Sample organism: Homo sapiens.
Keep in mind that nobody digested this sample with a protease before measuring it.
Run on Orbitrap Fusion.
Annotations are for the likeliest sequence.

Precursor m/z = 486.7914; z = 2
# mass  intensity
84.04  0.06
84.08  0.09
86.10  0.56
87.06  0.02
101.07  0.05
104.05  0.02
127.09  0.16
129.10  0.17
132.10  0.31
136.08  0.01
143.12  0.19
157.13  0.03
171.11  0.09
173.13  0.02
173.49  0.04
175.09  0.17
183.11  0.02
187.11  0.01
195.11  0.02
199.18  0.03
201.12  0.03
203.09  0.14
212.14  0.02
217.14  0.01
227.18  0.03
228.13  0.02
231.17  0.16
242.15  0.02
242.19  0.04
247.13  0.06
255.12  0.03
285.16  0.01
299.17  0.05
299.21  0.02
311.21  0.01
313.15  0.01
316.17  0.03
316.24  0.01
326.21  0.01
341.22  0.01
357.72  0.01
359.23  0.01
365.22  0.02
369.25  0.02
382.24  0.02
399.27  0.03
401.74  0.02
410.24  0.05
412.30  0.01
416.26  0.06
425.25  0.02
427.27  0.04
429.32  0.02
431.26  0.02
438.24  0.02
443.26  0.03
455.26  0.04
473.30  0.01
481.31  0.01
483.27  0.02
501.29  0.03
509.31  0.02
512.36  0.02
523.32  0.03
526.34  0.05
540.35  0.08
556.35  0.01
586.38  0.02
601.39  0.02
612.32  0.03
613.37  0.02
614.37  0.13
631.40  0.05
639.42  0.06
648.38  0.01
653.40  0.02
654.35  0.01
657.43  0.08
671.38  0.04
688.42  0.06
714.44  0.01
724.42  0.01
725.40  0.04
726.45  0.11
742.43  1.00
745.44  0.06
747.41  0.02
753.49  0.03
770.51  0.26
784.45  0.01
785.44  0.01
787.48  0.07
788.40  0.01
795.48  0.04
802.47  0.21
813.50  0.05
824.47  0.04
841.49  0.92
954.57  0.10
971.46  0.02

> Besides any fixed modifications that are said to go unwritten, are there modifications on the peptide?
No modifications to list.

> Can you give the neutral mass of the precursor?
971.568 Da, i.e. (m/z − 1.00728) × 2.

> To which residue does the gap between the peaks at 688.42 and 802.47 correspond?
The difference is 114.05, which corresponds to asparagine (N), residue mass 114.04.

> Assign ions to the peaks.
84.08 = immonium K-NH3 | 86.10 = immonium L/I | 87.06 = immonium N | 132.10 = y1 | 143.12 = a2 | 171.11 = b2 | 247.13 = y2 | 285.16 = b3 | 401.74 = y7 2+ | 443.26 = int LNSK | 473.30 = y4 | 601.39 = y5 | 613.37 = b6 | 688.42 = y6 | 726.45 = b7 | 784.45 = y7-H2O | 785.44 = y7-NH3 | 802.47 = y7

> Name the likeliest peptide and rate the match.
* GLNSKLLDI | 99%
Probable second peptide in the scan: AMIKGLQVL (2+), giving 203.09 = b2 | 231.17 = y2 | 316.17 = b3 | 359.23 = y3 | 501.29 = b5 | 614.37 = b6 | 657.43 = y6 | 742.43 = b7 | 770.51 = y7 | 841.49 = b8